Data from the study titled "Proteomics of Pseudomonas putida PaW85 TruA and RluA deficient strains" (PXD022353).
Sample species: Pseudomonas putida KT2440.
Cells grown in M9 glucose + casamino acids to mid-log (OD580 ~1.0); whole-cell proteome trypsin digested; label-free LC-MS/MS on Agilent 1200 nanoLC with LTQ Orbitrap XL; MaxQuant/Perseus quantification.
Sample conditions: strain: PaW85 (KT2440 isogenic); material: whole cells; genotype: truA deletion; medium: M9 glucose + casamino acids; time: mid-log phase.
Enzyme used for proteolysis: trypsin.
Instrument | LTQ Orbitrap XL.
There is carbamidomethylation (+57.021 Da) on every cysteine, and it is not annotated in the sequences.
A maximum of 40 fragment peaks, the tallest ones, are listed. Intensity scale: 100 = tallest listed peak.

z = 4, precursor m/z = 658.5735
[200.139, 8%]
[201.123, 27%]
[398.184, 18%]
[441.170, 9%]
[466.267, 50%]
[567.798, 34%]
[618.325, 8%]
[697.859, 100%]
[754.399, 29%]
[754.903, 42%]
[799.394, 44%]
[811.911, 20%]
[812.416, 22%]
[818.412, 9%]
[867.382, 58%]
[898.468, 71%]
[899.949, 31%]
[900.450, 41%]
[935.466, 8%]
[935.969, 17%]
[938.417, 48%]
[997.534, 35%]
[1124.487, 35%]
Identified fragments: y4 = 466.267 | y7 = 799.394 | y8 = 898.468 | y9 = 997.534 | y10++ = 567.798 | y12++ = 697.859 | y13++ = 754.399 | y14++ = 811.911 | b4 = 441.170 | b8 = 867.382 | b9 = 938.417 | b11 = 1124.487 | int. PYH = 398.184 | y13++ M+1 = 754.903 | y14++ M+1 = 812.416
Best hit: TDSHPTIDAADLPYHVVAFDYGVK
Match confidence: 0.90
Alternatives: nothing close
Mods: none
Monoisotopic mass: 2630.2653 Da
Intensity explained: 80%
Precursor neutral mass: 2630.265 Da
Residues the ladder does not order: T1-H4, P5-D8, P13-Y14, A18-D20, Y21-K24